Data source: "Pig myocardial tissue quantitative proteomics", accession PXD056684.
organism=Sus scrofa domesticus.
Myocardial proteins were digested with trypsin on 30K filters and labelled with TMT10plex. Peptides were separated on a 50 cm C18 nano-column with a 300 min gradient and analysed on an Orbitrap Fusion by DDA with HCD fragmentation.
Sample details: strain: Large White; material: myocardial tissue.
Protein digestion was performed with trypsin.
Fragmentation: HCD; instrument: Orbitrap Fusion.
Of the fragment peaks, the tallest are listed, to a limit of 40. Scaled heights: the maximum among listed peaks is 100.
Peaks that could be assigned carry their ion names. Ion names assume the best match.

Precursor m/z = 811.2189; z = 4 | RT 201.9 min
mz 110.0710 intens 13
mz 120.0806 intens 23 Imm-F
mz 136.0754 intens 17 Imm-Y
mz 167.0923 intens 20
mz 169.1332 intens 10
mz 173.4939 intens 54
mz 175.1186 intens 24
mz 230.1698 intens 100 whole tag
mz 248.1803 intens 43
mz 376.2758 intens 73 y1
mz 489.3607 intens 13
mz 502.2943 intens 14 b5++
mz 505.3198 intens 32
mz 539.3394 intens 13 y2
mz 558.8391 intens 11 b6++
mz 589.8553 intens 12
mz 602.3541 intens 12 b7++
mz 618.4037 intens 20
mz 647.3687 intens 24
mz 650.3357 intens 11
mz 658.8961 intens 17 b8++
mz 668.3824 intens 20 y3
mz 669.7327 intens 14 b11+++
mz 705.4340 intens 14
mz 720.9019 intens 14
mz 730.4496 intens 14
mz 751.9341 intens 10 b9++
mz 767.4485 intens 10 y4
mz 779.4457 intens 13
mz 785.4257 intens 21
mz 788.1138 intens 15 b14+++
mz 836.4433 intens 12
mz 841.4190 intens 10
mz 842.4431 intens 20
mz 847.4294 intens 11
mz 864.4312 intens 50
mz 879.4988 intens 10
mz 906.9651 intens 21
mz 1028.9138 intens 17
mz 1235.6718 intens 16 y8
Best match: [+229.1629]-SAEK[+229.1629]EISLWFK[+229.1629]PEELVEYK[+229.1629]
Probability correct: 99%
Alternatives: none found
PTMs: a TMT 6/10/11-plex tag on the N-terminus, a TMT 6/10/11-plex tag on K4, a TMT 6/10/11-plex tag on K11 and a TMT 6/10/11-plex tag on K19
Molecular formula: C141[13C]16H245N27[15N]4O41
Precursor error: +0.2 ppm
Matched intensity: 42%
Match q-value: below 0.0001
Order not fixed by the main ion series: S1-E5, F10-K11, P12-E14